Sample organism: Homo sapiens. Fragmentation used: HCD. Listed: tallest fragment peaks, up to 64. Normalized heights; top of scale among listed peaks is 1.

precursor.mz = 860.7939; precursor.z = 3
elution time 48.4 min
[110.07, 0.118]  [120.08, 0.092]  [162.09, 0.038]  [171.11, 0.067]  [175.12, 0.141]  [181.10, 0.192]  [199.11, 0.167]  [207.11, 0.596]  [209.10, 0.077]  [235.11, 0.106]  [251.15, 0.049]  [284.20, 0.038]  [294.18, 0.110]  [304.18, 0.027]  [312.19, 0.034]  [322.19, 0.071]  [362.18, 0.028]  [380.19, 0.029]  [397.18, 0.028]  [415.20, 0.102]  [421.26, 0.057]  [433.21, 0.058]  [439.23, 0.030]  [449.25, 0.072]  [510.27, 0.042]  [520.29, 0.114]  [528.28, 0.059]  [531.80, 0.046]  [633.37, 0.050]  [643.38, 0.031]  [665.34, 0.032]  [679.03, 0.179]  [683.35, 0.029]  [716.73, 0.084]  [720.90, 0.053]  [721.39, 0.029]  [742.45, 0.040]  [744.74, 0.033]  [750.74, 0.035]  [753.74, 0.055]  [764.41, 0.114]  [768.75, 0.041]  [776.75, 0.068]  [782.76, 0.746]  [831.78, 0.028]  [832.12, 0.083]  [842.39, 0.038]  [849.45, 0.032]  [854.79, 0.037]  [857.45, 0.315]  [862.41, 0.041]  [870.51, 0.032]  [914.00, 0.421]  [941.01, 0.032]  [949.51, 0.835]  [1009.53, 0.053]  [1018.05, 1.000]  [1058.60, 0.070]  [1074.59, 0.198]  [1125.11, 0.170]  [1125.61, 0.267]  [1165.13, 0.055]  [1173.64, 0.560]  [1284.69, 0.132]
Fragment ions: y1 = 175.12, y5 = 643.38, y6 = 742.45, y7 = 870.51, y9 = 1058.60, y11 = 1284.69, y12^2+ = 720.90, y13^2+ = 764.41, y14^2+ = 857.45, y15^2+ = 914.00, y16^2+ = 949.51, y17^2+ = 1018.05, y18^2+ = 1074.59, y19^2+ = 1125.11, y20^2+ = 1173.64, y20^3+ = 782.76, y21^3+ = 831.78, b2 = 235.11, b4 = 433.21, b6 = 683.35, y16-NH3^2+ = 941.01, y17-NH3^2+ = 1009.53, y20-NH3^2+ = 1165.13, b4-H2O = 415.20, b5-H2O = 528.28, b6-H2O = 665.34, b8-H2O = 849.45, a2 = 207.11, prec-H2O^3+ = 854.79, int PT-CO = 171.11, int PT-H2O = 181.10, int PT = 199.11, int HA = 209.10, int IH = 251.15, int PTI-H2O = 294.18, int PTI = 312.19, int IHA = 322.19, int PTIH = 449.25, int PTIHA = 520.29, int PTIHAI = 633.37, H immonium = 110.07, F immonium = 120.08, y21^3+ isotope = 832.12, y19^2+ isotope = 1125.61
Best candidate: SFPTIHAIWSRPESTQVQNILR (prob. 0.99)
Chemical formula: C116H182N34O33 | Backbone bonds with an ion: 16 of 21 | Protein: Geranylgeranyl pyrophosphate synthase (GGPS1, O95749) | Residues: 214-235 | Stretches of unproven order: P12-E13, S14-T15, Q18-L21